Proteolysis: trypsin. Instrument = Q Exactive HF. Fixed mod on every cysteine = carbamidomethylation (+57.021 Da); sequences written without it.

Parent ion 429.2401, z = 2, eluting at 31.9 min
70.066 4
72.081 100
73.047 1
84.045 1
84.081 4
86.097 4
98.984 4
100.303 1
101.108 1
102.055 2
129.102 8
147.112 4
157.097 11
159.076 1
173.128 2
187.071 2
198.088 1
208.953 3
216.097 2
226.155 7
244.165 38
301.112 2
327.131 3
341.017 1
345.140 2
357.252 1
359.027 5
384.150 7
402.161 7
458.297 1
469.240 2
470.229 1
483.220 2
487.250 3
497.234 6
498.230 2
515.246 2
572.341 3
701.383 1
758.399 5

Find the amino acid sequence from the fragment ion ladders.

The precursor ion at m/z 429.2401 carries charge 2+, so its neutral mass is 856.466 Da.

y series, reading in from the C-terminus, initial value water plus a proton (19.018):
y1 147.112: +128.094 = K
y2 244.165: +97.053 = P
y3 357.252: +113.087 = L/I
y4 458.297: +101.045 = T
y5 572.341: +114.044 = N
y6 701.383: +129.042 = E
y7 758.399: +57.016 = G
The last y ion falls 99.07 short of MH+, which corresponds to V

matched_peptide = VGENTIPK; calculated_mass = 856.465 Da. Telling L from I takes more than these masses.

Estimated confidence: very high
Identified fragments: 70.066: imm. P | 72.081: imm. V | 84.045: imm. E-H2O | 84.081: imm. K-NH3 | 86.097: imm. L/I | 101.108: imm. K | 102.055: imm. E | 129.102: a2+ | 147.112: y1+ | 157.097: b2+ | 159.076: int GE-CO | 187.071: int GE | 198.088: int NT-H2O | 216.097: int NT | 226.155: y2-H2O+ | 244.165: y2+ | 301.112: int GEN | 327.131: int ENT-H2O | 345.140: int ENT | 357.252: y3+ | 402.161: int GENT | 458.297: y4+ | 483.220: b5-H2O+ | 572.341: y5+ | 701.383: y6+ | 758.399: y7+